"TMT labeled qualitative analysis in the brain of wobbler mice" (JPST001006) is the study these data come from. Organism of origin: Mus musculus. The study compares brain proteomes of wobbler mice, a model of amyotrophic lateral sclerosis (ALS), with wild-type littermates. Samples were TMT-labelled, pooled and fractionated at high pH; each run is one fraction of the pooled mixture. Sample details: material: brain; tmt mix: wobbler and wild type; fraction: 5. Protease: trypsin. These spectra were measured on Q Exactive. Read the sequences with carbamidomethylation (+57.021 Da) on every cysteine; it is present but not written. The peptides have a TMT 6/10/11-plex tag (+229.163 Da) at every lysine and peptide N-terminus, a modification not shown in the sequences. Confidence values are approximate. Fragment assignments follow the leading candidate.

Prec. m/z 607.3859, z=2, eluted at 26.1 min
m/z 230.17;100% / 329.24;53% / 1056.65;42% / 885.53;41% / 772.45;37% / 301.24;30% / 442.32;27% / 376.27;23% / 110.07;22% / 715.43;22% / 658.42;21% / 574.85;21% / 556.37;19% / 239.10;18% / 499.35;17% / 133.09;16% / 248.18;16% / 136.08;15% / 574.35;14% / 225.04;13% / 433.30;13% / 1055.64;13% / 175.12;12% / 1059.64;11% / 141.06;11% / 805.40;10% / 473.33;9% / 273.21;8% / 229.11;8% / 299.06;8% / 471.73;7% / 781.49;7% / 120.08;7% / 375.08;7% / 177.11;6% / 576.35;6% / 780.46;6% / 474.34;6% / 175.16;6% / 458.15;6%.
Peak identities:
m/z 376.27: y1+ +K
m/z 433.30: y2+ +G
m/z 658.42: y5+ +PGA
m/z 715.43: y6+ +G
m/z 772.45: y7+ +G
m/z 885.53: y8+ +L
m/z 329.24: b1+ +V
m/z 442.32: b2+ +L
m/z 499.35: b3+ +G
m/z 556.37: b4+ +G
m/z 781.49: b7+ +PGA
m/z 301.24: a1+
m/z 230.17: whole tag
Assignment: VLGGPGAGK
P(correct): 99%
Modified residues: only the fixed ones; Calculated mass: 1212.7596 Da; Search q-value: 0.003; Protein match: UMP-CMP kinase (Cmpk1, Q9DBP5); Location: 8-16; Protein's organism: Mus musculus; Observed mass: 1212.757 Da; Residues the ladder does not order: P5-A7